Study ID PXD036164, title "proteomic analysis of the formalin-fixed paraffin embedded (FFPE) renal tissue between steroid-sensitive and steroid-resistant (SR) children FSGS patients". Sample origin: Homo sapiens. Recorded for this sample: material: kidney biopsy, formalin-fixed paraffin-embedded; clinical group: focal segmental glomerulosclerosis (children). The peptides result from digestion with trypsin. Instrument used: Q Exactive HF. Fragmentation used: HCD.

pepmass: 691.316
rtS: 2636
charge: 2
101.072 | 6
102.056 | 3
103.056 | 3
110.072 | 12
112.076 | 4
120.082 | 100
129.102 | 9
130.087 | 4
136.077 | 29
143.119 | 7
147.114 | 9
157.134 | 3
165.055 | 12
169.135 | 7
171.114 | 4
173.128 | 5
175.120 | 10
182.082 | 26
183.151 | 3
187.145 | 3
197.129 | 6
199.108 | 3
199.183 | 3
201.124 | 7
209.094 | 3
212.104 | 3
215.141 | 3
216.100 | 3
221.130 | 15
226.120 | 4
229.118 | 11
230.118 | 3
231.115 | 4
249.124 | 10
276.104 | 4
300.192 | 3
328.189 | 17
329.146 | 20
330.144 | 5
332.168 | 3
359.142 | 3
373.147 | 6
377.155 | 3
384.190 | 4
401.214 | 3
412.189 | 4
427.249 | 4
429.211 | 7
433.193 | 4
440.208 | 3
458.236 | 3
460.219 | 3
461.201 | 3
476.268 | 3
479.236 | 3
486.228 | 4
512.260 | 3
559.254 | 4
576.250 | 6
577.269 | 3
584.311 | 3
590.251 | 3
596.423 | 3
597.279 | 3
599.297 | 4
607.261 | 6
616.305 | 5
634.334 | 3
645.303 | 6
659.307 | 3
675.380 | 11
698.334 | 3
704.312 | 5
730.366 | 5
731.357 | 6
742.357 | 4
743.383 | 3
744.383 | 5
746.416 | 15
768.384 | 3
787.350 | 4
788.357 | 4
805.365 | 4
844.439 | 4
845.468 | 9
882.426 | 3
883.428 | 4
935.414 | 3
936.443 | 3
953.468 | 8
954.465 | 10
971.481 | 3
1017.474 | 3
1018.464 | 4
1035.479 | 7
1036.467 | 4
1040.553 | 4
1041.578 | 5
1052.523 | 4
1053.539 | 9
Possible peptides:
#1 AGSNVM(ox)QTFTFY - 99%
Share of listed intensity explained: 38%; Cleavages seen: 8 of 11; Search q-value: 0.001; Protein: Betaine--homocysteine S-methyltransferase 1 (BHMT, Q93088); Position in protein: 66-77; Observed mass: 1380.617 Da; Residues the ladder does not order: A1-S3, F9-T10
Interpreted peaks: a2 101.072, imm(F) 120.082, imm(Y) 136.077, y1 182.082, b3 216.100, y2 329.146, b4 330.144, int M(ox)QT-H2O 359.142, int M(ox)QT 377.155, b5-NH3 412.189, b5 429.211, y4-H2O 559.254, b6 576.250, y4 577.269, b7 704.312, b8-H2O 787.350, y6-H2O 788.357, b8 805.365, y7-H2O 935.414, b10-H2O 1035.479, b10-NH3 1036.467